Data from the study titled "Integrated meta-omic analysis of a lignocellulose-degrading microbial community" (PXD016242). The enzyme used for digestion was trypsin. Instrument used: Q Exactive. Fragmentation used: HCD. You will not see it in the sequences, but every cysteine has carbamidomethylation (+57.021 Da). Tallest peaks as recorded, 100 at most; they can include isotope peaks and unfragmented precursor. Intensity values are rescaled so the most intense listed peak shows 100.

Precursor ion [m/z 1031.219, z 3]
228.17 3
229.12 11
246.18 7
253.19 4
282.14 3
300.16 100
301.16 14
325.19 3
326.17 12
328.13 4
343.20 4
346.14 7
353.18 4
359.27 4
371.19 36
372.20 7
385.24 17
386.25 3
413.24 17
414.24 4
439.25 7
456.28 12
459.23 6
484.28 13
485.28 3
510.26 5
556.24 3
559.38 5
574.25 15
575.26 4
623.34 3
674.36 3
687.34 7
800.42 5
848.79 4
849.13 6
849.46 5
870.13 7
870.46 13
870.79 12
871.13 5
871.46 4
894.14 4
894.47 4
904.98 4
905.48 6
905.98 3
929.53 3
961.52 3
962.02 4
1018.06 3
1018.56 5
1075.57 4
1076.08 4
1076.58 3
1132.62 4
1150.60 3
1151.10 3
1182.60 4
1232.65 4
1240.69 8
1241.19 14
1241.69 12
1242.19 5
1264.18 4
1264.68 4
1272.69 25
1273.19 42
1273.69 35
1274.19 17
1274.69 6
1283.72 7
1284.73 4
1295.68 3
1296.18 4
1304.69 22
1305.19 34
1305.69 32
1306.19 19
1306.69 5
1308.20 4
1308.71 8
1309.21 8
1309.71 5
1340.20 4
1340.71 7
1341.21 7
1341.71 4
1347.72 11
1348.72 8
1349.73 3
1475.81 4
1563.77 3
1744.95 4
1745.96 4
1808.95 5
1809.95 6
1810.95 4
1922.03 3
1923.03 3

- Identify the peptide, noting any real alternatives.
  1) LADLAPTM[Oxidation]LDILGFEKPKEM[Oxidation]TGESLIVK [98%]

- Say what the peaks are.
  228.17 y2-H2O | 246.18 y2 | 282.14 b3-H2O | 300.16 b3 | 301.16 b3 M+1 | 328.13 internal-PTM[Oxidation]-H2O | 346.14 internal-PTM[Oxidation] | 359.27 y3 | 371.19 internal-ADLA | 372.20 internal-ADLA M+1 | 385.24 a4 | 386.25 a4 M+1 | 413.24 b4 | 414.24 b4 M+1 | 456.28 a5 | 459.23 internal-PTM[Oxidation]L | 484.28 b5 | 485.28 b5 M+1 | 559.38 y5 | 574.25 internal-PTM[Oxidation]LD | 575.26 internal-PTM[Oxidation]LD M+1 | 674.36 y12++ | 687.34 internal-PTM[Oxidation]LDI | 904.98 y16++ | 905.48 y16++ M+1 | 905.98 y16++ M+2 | 929.53 y9-CH4SO | 961.52 y17++ | 962.02 y17++ M+1 | 1018.06 y18++ | 1018.56 y18++ M+1 | 1075.57 y19++ | 1076.08 y19++ M+1 | 1076.58 y19++ M+2 | 1272.69 y23-CH4SO++ | 1273.19 y23-CH4SO++ M+1 | 1273.69 y23-CH4SO++ M+2 | 1274.19 y23-CH4SO++ M+3 | 1283.72 y12-CH4SO | 1284.73 y12-CH4SO M+1 | 1295.68 y23-H2O++ | 1296.18 y23-H2O++ M+1 | 1304.69 y23++ | 1305.19 y23++ M+1 | 1305.69 y23++ M+2 | 1306.19 y23++ M+3 | 1308.20 y24-CH4SO++ | 1308.71 y24-CH4SO++ M+1 | 1309.21 y24-CH4SO++ M+2 | 1309.71 y24-CH4SO++ M+3 | 1340.20 y24++ | 1340.71 y24++ M+1 | 1341.21 y24++ M+2 | 1341.71 y24++ M+3 | 1347.72 y12 | 1348.72 y12 M+1 | 1349.73 y12 M+2 | 1475.81 y13 | 1744.95 y16-CH4SO | 1745.96 y16-CH4SO M+1 | 1808.95 y16 | 1809.95 y16 M+1 | 1810.95 y16 M+2 | 1922.03 y17 | 1923.03 y17 M+1

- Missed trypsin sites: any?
  Cleavage was missed after K18, for a total of 1.

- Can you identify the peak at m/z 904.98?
  The peak at m/z 904.98 is assigned to y16++, which represents the last 16 residues (GFEKPKEMTGESLIVK), charge 2+.